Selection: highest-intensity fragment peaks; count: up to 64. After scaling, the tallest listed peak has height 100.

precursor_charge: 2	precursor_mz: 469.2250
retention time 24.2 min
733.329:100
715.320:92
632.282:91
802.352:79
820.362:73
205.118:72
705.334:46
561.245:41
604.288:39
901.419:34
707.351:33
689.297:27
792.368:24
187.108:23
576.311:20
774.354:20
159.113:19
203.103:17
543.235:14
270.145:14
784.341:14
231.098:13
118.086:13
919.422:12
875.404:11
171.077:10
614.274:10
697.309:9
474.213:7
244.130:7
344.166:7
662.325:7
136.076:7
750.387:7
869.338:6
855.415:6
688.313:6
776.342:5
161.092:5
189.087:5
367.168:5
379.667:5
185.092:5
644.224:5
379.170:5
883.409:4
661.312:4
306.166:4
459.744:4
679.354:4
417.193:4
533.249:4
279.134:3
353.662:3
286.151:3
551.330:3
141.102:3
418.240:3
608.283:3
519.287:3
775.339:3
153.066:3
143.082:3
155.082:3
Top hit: REMGSATSV
Match confidence: 0.99
Modifications: none
Elemental formula: C36H64N12O15S
Calculated monoisotopic mass: 936.4335 Da
Precursor error: +2.1 ppm
Matched intensity: 67%
Bonds covered: 7 of 8
Protein's organism: Homo sapiens
Order not shown by the fragments: R1-E2
Annotated peaks:
b7	733.329
b7-H2O	715.320
b6	632.282
b8-H2O	802.352
b8	820.362
y2	205.118
a7	705.334
b5	561.245
a6	604.288
a8	792.368
y2-H2O	187.108
b5-H2O	543.235
y1	118.086
int TS-H2O	171.077
b6-H2O	614.274
b4	474.213
int TS-CO	161.092
int TS	189.087
b7^2	367.168
y3	306.166
b3	417.193
a5	533.249
b2	286.151

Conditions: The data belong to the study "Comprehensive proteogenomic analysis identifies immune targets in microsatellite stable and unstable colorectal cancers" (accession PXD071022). The specimen is from Homo sapiens. The sample: material: primary tumor tissue (large intestine); clinical group: mucinous adenocarcinoma; extract: HLA class I peptides (W6/32 immunoprecipitation). No enzymatic digestion preceded the measurement of these peptides. Spectra were acquired on Orbitrap Ascend.